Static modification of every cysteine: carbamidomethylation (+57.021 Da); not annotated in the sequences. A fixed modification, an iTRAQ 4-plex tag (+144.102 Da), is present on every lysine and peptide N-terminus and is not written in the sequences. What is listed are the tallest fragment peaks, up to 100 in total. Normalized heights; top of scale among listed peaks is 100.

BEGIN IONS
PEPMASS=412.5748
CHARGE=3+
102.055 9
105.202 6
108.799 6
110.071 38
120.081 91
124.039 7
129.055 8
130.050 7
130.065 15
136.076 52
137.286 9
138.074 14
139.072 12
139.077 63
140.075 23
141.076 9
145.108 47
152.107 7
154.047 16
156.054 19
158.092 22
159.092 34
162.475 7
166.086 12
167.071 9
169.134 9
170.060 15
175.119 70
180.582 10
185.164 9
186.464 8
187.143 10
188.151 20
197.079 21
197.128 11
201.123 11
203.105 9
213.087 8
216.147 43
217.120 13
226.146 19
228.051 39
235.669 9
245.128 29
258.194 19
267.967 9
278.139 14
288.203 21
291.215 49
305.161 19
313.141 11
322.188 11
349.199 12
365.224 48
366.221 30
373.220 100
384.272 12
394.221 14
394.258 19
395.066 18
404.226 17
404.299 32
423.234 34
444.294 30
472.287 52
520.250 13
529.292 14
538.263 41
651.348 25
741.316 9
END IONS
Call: IDVLLDTFR - near certain
PTMs: only the fixed ones
Calculated monoisotopic mass: 1234.7043 Da
Protein: Activating signal cointegrator 1 complex subunit 1 (Ascc1, Q9D8Z1)
Species: Mus musculus
Measured neutral mass: 1234.703 Da
Residues the ladder does not order: none
Explained peaks: 373.22 [b2]; 120.08 [Imm-F]; 175.12 [y1]; 472.29 [b3]; 145.11 [tag ion]; 538.26 [y4]; 423.23 [y3]; 444.29 [a3]; 651.35 [y5]; 158.09 [y1-NH3]; 305.16 [y2-NH3]; 258.19 [b1]; 520.25 [y4-H2O]; 322.19 [y2]

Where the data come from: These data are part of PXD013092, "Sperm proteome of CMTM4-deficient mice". The material is from Mus musculus. Experimental condition: material: sperm; itraq mix: Cmtm4 knockout and wild type. The peptides come from proteins digested with trypsin. Source instrument: Q Exactive.